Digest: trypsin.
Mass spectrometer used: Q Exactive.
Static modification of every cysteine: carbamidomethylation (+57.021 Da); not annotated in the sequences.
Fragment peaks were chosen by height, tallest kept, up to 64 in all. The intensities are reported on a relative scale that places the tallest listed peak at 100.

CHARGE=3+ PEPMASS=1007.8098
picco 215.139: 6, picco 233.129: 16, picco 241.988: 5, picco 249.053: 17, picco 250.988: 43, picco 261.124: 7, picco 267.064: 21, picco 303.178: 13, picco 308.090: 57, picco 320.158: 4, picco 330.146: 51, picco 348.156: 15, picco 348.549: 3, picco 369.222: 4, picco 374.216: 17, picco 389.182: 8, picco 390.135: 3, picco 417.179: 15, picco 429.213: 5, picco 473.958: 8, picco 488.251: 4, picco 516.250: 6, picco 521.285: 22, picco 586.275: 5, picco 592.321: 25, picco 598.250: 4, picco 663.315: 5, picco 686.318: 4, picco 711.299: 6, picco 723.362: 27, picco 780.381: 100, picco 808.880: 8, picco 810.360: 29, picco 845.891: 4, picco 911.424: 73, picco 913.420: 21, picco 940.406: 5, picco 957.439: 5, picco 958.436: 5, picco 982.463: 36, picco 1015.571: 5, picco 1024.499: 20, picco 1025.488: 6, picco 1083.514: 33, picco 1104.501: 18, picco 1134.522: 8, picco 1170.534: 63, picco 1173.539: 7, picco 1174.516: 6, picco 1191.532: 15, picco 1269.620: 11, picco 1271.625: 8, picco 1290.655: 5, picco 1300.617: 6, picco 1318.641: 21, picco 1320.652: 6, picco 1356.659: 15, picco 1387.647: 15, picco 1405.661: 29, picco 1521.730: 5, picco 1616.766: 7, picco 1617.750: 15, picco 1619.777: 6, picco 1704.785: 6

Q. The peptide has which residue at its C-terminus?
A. That is arginine (R).

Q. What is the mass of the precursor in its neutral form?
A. (m/z − 1.00728) × 3 = 3020.408 Da.

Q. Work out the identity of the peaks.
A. 780.381 is y8 | 911.424 is y9 | 1170.534 is y12 | 330.146 is int. SPY-H2O | 982.463 is y10 | 1083.514 is y11 | 1405.661 is b13 | 723.362 is y7 | 592.321 is y6 | 521.285 is y5 | 1318.641 is b12 | 1024.499 is b10 | 374.216 is y4 | 233.129 is int. PY-CO | 1356.659 is y14 | 1387.647 is b13-H2O | 348.156 is int. SPY | 303.178 is y3 | 1269.620 is y13 | 808.880 is y16++ | 261.124 is int. PY | 1616.766 is y16 | 1300.617 is b12-H2O | 215.139 is b2

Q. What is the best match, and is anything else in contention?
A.
1. TLPSGPEENVFFSPYSVSTAMGMAFAGAR | very strong

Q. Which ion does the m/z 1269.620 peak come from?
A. The peak at m/z 1269.620 is y13: the last 13 residues (VSTAMGMAFAGAR), charge 1+.

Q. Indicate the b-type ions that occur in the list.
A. b2, b10, b12 and b13.